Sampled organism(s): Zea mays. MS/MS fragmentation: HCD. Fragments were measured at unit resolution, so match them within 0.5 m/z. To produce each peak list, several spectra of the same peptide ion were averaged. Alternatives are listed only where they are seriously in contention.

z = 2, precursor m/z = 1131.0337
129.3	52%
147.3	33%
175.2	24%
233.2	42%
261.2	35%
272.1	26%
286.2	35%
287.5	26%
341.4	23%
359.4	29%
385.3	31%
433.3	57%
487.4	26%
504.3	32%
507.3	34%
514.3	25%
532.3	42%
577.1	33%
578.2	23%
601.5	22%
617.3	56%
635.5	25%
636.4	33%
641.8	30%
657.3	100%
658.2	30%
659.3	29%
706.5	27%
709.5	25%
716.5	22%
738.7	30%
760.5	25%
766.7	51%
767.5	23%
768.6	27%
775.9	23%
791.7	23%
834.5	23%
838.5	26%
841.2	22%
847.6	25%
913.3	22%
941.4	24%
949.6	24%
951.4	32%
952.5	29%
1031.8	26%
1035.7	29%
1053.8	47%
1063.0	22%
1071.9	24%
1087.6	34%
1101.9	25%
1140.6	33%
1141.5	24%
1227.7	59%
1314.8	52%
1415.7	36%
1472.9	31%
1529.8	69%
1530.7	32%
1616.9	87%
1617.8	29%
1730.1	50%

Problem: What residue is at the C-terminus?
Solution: The residue is lysine (K).

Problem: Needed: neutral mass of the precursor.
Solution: 2260.053 Da. Working: subtract the proton mass 1.00728 from the m/z, then multiply by 2.

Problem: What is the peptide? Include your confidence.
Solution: FIGDVLSGGTSSSTNTTEMQTK
How sure: very strong, 99%
Other candidates: -

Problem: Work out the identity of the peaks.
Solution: y(1)-H2O+ 129.3 | y(1)+ 147.3 | a(2)+ 233.2 | b(2)+ 261.2 | y(3)-NH3+ 359.4 | b(4)+ 433.3 | y(4)+ 507.3 | b(5)-H2O+ 514.3 | b(5)+ 532.3 | y(5)+ 636.4 | y(7)+ 838.5 | y(9)-H2O+ 1035.7 | y(9)+ 1053.8 | y(10)+ 1140.6 | y(10)+ isotope 1141.5 | y(11)+ 1227.7 | y(12)+ 1314.8 | y(13)+ 1415.7 | y(14)+ 1472.9 | y(15)+ 1529.8 | y(15)+ isotope 1530.7 | y(16)+ 1616.9 | y(16)+ isotope 1617.8 | y(17)+ 1730.1

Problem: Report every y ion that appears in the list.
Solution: y1, y4, y5, y7, y9, y10, y11, y12, y13, y14, y15, y16 and y17.

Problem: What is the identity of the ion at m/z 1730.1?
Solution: At m/z 1730.1 the ion is y(17)+, which denotes the last 17 residues (LSGGTSSSTNTTEMQTK), charge 1+.

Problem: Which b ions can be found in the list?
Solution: b2, b4 and b5.